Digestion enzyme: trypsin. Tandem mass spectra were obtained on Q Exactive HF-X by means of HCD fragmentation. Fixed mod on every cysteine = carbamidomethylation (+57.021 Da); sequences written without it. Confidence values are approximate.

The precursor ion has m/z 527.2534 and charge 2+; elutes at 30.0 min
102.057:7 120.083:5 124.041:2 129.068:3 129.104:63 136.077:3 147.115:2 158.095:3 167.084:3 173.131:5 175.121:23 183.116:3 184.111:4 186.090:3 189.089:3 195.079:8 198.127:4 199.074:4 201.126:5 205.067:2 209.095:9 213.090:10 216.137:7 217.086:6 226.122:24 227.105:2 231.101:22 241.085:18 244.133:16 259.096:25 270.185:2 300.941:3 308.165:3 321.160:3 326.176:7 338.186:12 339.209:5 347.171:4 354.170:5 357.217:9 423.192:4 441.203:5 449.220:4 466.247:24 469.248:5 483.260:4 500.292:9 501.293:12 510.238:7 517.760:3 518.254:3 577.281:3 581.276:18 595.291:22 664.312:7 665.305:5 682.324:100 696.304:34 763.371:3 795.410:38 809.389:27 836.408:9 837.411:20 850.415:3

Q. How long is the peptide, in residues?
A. 8 residues.

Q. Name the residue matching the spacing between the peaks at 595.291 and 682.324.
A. The gap equals 87.033 and corresponds to serine (S), which has a residue mass of 87.032.

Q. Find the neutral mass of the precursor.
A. By the relation M = (m/z − 1.00728) × 2, M is 1052.492 Da.

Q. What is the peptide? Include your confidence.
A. EEISEQYR
Estimated probability: 0.99

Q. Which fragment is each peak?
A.
102.06 → a1
136.08 → imm(Y)
158.10 → y1-NH3
173.13 → int(IS-CO)
175.12 → y1
183.12 → int(IS-H2O)
189.09 → int(SE-CO)
199.07 → int(SE-H2O)
201.13 → int(IS)
217.09 → int(SE)
231.10 → a2
241.09 → b2-H2O
259.10 → b2
321.16 → y2-NH3
338.19 → y2
354.17 → b3-H2O
441.20 → b4-H2O
449.22 → y3-NH3
466.25 → y3
577.28 → y4-H2O
595.29 → y4
664.31 → y5-H2O
682.32 → y5
795.41 → y6

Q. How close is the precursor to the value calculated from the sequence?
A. The error is +14.0 ppm relative to the theoretical m/z of 527.2460.

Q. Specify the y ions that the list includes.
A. y1, y2, y3, y4, y5 and y6.

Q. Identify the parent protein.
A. Formate acetyltransferase (pflB, A0AAW8RFT6, Carnobacterium divergens), residues 210 to 217; the same sequence is also encoded elsewhere (other genes: 1).